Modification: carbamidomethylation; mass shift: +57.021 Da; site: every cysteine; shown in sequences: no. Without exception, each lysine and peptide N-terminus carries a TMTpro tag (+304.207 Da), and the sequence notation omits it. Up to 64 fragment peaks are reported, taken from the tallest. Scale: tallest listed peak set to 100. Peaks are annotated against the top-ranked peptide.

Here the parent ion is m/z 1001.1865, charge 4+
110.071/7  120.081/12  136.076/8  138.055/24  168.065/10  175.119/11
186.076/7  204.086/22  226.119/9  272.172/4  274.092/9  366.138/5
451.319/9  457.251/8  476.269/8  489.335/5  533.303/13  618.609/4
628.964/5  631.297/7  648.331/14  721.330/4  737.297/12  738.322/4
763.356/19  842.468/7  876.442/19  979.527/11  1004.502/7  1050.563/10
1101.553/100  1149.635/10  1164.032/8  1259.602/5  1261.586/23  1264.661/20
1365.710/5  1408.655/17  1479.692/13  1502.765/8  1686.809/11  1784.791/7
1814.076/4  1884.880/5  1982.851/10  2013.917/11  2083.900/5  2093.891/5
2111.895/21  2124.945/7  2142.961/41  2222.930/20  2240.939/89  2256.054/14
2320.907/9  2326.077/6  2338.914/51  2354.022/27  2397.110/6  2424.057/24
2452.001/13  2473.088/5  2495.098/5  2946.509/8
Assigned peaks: y1 (175.12) | y5 (533.30) | y6 (648.33) | y7 (763.36) | y8 (876.44) | y9 (1004.50) | y10 (1101.55) | y11 (1261.59) | y11^2+ (631.30) | y12 (1408.66) | y13 (1479.69) | b2 (489.34) | b5 (842.47) | b6 (979.53) | b7 (1050.56) | b8 (1149.64) | b9 (1264.66) | b10 (1365.71) | b11 (1502.77) | b13 (1784.79) | b16^3+ (737.30) | b17 (2338.91) | b18 (2452.00) | b13-H3PO4 (1686.81) | b15-H3PO4 (1982.85) | b16-H3PO4 (2111.90) | b17-H3PO4 (2240.94) | b17-H2O (2320.91) | b18-H3PO4 (2354.02) | internal PQ (226.12) | imm(H) (110.07) | imm(F) (120.08)
Peptide candidates:
#1 ALHSEHAVDTHS[+79.9663]DS[+79.9663]EEELAAFCPQLDDSTVAR (very high)
Modified residues: phosphorylation on S12 and phosphorylation on S14 | Monoisotopic mass: 4000.7148 Da | Mass error: +0.5 ppm | Bonds covered: 22 of 31 | Source protein: Fam134c protein (Retreg3, B2GV94) | Organism: Rattus norvegicus | Order not fixed by the main ion series: A1-L2, H3-E5, S12-D13, S14-E16, S28-A31

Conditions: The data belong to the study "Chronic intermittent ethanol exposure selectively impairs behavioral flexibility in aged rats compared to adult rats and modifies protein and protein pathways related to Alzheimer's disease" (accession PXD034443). This one is from Rattus norvegicus. Sample conditions: material: hippocampus; time: young adult (8 weeks old at start); extract: phosphopeptide enrichment; tmt mix: ethanol gavage and water gavage rats; fraction: 3. Proteins were cut into peptides with trypsin. Data acquired on Q Exactive HF.